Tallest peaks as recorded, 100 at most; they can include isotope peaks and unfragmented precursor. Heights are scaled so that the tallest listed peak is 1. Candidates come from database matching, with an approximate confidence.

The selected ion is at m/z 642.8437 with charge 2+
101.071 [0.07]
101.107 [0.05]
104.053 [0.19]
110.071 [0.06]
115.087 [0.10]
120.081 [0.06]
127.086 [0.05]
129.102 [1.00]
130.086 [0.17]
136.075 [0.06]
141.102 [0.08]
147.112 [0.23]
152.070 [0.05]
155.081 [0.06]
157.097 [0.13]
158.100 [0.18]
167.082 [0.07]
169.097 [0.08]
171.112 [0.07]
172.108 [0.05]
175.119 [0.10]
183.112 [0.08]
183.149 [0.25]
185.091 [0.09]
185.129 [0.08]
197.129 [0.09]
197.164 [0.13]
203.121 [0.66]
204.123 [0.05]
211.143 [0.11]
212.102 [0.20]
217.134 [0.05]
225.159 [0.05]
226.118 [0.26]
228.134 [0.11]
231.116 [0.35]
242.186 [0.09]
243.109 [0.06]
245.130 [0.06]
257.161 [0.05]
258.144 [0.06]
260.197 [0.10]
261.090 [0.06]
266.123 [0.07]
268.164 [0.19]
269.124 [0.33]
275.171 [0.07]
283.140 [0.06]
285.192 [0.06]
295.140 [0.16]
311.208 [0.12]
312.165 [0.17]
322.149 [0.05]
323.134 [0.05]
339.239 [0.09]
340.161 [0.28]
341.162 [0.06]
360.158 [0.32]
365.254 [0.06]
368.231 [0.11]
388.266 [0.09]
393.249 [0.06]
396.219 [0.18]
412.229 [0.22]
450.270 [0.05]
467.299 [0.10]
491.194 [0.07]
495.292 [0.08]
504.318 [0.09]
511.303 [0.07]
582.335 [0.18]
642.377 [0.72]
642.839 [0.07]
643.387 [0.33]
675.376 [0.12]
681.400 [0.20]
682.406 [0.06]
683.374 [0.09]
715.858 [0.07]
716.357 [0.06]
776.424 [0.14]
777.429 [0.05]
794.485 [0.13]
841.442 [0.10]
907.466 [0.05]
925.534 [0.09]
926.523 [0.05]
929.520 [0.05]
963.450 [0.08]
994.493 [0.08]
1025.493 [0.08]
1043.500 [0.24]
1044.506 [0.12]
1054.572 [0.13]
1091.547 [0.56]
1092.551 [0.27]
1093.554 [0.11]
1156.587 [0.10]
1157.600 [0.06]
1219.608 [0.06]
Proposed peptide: MVEMIVAVHQK (99%)
Modifications: none
Calculated mass: 1283.6730 Da
Precursor error: -0.1 ppm
Matched intensity: 33%
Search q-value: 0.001
Protein match: Signal recognition particle subunit SRP72 (PCOR1329_LOCUS83346, A0ABN9Y7X1)
Measured neutral mass: 1283.673 Da
Stretches of unproven order: M1-V2
Ion assignments: imm(Q) 101.071 | imm(K) 101.107 | imm(M) 104.053 | imm(H) 110.071 | y1-H2O 129.102 | y1-NH3 130.086 | y1 147.112 | a2 203.121 | a2 isotope 204.123 | b2 231.116 | y2-H2O 257.161 | y2-NH3 258.144 | y2 275.171 | b3 360.158 | y3 412.229 | b4 491.194 | y4 511.303 | y5 582.335 | p++ 642.839 | y6 681.400 | y6 isotope 682.406 | y7 794.485 | y8 925.534 | y9 1054.572

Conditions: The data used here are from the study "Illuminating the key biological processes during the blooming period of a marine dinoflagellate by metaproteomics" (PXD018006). The biological material was derived from Prorocentrum donghaiense. Trypsin digestion, Strata-X C18 desalting, high-pH reversed-phase fractionation into 10 fractions, each analysed twice by nano-LC-MS/MS on a Q Exactive HF, data-dependent top-30 acquisition, label-free. Sample details: material: cells (field phytoplankton); setting: coastal sea, dinoflagellate bloom area; extract: tryptic peptides, high-pH reversed-phase fraction. Peptides were generated by digestion with trypsin. Measured on Q Exactive HF (HCD).